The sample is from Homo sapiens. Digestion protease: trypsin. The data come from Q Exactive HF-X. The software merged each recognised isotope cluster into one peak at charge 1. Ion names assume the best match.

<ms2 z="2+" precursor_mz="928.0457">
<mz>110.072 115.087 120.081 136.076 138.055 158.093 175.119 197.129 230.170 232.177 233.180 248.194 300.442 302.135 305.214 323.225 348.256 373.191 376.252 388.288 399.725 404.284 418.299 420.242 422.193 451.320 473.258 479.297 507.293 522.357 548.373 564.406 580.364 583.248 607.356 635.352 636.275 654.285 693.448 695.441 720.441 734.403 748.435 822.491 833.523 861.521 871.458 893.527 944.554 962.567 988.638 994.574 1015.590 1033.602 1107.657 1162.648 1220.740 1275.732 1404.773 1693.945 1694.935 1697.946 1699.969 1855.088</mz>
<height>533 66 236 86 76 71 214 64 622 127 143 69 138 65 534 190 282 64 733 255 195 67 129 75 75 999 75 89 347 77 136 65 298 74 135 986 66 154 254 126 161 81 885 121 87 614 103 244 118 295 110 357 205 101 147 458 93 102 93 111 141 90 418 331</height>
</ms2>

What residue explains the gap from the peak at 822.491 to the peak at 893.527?
Between the peaks lies a gap of 71.036, matching alanine (A), for which the residue mass is 71.037.

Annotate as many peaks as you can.
TAE internal = 302.14, intact tag = 305.21, a1 = 348.26, MQL internal = 373.19, b1 = 376.25, y1 = 451.32, a2 = 479.30, b2 = 507.29, y2 = 580.36, a3 = 607.36, b3 = 635.35, y3 = 693.45, a4 = 720.44, b4 = 748.44, y4 = 822.49, a5 = 833.52, b5 = 861.52, y5 = 893.53, b6-H2O = 944.55, b6 = 962.57, y6 = 994.57, b7-H2O = 1015.59, b7 = 1033.60, y7 = 1107.66, b8 = 1162.65, y8 = 1220.74, b9 = 1275.73, b10 = 1404.77, precursor = 1855.09

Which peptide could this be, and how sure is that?
[+304.2071]-AMQLLTAEIEK[+304.2071]
Confidence: 99%